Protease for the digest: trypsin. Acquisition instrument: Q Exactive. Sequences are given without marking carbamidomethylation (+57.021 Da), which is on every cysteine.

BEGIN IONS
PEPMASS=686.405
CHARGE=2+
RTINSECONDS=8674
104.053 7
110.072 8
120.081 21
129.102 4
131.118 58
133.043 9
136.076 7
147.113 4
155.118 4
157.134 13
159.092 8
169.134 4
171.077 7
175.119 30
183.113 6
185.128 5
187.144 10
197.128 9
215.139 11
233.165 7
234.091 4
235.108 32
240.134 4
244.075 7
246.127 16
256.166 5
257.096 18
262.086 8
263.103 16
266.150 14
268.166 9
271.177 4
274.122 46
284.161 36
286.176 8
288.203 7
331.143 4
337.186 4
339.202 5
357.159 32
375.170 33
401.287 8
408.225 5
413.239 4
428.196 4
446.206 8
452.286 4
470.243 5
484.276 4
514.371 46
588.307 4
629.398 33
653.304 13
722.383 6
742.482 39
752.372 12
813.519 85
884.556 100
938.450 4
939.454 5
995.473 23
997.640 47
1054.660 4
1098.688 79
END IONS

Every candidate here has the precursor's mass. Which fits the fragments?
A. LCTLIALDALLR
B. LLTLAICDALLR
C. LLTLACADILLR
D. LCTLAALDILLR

The answer is D, LCTLAALDILLR. Matched b and y fragment ions: 8 for A, 3 for B, 5 for C and 12 for D.

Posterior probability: 99%
Ion assignments:
175.119	y1
288.203	y2
401.287	y3
514.371	y4
629.398	y5
742.482	y6
813.519	y7
884.556	y8
997.640	y9
1098.688	y10
274.122	b2
375.170	b3
271.177	y2-NH3
357.159	b3-H2O
470.243	b4-H2O
246.127	a2
157.134	int(LA-CO)
185.128	int(LA)
187.144	int(TL-CO)
197.128	int(TL-H2O)
215.139	int(TL)
234.091	int(CT-CO)
244.075	int(CT-H2O)
256.166	int(LAA)
262.086	int(CT)
268.166	int(TLA-H2O)
286.176	int(TLA)
413.239	int(ALDI)
446.206	int(CTLA)
133.043	imm C(cam)